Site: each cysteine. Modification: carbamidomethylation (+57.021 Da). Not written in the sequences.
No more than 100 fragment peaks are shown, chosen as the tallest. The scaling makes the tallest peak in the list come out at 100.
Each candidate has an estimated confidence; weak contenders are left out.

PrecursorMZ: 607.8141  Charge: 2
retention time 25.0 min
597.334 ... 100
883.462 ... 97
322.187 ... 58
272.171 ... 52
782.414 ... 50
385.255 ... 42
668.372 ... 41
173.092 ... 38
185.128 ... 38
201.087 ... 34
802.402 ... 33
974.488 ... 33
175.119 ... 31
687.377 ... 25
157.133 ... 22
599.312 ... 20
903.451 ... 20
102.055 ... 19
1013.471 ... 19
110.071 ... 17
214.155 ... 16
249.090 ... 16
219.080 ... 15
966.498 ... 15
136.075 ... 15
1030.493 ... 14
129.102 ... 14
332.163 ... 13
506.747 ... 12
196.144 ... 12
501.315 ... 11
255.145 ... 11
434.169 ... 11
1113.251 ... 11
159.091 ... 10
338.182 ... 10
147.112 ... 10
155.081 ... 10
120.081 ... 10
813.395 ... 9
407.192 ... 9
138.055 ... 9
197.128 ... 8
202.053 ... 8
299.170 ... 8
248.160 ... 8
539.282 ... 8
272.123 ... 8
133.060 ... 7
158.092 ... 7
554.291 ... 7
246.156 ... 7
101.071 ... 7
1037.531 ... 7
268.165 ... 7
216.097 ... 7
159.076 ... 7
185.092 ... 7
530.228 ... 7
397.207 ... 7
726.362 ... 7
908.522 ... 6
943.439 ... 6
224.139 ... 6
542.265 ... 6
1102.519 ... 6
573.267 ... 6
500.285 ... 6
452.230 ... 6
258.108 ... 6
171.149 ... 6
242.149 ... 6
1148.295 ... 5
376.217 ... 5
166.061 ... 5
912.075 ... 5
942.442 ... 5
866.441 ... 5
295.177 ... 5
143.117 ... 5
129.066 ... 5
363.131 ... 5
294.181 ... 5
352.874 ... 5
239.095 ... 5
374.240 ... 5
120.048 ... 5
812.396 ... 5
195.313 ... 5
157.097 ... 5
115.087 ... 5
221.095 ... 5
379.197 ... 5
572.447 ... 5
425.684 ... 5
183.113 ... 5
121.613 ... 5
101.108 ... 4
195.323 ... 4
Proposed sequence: IAM[+15.9949]TNAPDIPR [0.99]
Modifications: oxidation on M3; Calculated monoisotopic mass: 1213.6125 Da; Mass error: +0.9 ppm; Cleavages seen: 9 of 10; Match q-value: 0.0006; From protein: Malate dehydrogenase (mdh, P9WK13); Residues: 140-150; Organism: Mycobacterium tuberculosis; Precursor neutral mass: 1213.614 Da
Ion assignments: a2 = 157.133, y1-NH3 = 158.092, y1 = 175.119, b2 = 185.128, TN internal = 216.097, AM[+15.9949] internal = 219.080, M[+15.9949]T-CO internal = 221.095, M[+15.9949]T internal = 249.090, y2-NH3 = 255.145, b3-CH4SO = 268.165, y2 = 272.171, y5²⁺ = 299.170, b3 = 332.163, M[+15.9949]TN internal = 363.131, y3 = 385.255, APDI internal = 397.207, AM[+15.9949]TN internal = 434.169, y4 = 500.285, y9-H2O²⁺ = 506.747, b5-NH3 = 530.228, y10-H2O²⁺ = 542.265, b6-CH4SO = 554.291, y5 = 597.334, y6 = 668.372, y7 = 782.414, y8-NH3 = 866.441, y8 = 883.462, y9-CH4SO = 966.498, y9-NH3 = 1013.471, y9 = 1030.493, y10-CH4SO = 1037.531

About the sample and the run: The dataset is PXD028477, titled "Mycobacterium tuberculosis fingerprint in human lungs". Organisms in this study: Homo sapiens and Mycobacterium tuberculosis H37Rv. EBC lyophilised; 35 µg protein in 5% SDS, TCEP/chloroacetamide, S-Trap trypsin digestion; nanoLC C18 50 cm, 60 min gradient, Q Exactive HF-X DDA top12 HCD; Mascot search against human and M. tuberculosis H37Rv. Recorded for this sample: material: exhaled breath condensate; extract: total protein, trypsin digest. Proteolysis was carried out with trypsin. Source instrument: Q Exactive HF-X.